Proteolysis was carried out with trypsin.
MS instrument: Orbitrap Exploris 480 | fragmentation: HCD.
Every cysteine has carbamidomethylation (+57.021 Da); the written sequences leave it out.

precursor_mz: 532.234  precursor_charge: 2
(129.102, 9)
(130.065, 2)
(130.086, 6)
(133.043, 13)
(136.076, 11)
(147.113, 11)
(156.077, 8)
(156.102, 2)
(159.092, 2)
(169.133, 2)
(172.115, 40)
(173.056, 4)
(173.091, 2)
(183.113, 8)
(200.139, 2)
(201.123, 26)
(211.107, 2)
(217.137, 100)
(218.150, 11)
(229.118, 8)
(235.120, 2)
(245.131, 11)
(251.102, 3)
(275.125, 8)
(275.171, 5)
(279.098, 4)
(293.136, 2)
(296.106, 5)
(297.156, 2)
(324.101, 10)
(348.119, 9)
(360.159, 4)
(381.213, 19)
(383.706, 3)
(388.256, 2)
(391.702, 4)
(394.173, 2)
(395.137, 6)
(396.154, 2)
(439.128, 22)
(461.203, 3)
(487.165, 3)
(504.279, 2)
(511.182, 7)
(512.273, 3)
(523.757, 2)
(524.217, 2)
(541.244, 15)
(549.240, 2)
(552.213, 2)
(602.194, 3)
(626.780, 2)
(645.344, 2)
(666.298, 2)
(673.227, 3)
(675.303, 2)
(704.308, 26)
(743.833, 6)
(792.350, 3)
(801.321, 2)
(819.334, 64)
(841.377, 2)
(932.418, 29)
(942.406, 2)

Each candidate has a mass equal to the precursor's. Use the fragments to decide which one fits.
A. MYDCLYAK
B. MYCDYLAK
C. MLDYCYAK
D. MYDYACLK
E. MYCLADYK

Select C (MLDYCYAK). How many b and y ions does each candidate match? 4 for A, 3 for B, 9 for C, 2 for D and 2 for E.

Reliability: 0.99
Fragment ions: {"y(1)": 147.11, "y(2)": 218.15, "y(3)": 381.21, "y(4)": 541.24, "y(5)": 704.31, "y(6)": 819.33, "y(7)": 932.42, "b(2)": 245.13, "b(3)": 360.16, "y(1)-H2O": 129.10, "y(1)-NH3": 130.09, "y(2)-H2O": 200.14, "y(2)-NH3": 201.12, "y(4)-NH3": 524.22, "y(6)-H2O": 801.32, "a(2)": 217.14, "int. LD": 229.12, "int. DY-CO": 251.10, "int. DY": 279.10, "int. YC-CO": 296.11, "int. YC": 324.10, "int. CYA": 395.14, "int. DYC": 439.13, "int. YCY": 487.17, "int. LDYC": 552.21, "int. DYCY": 602.19, "C(cam) immonium": 133.04, "Y immonium": 136.08}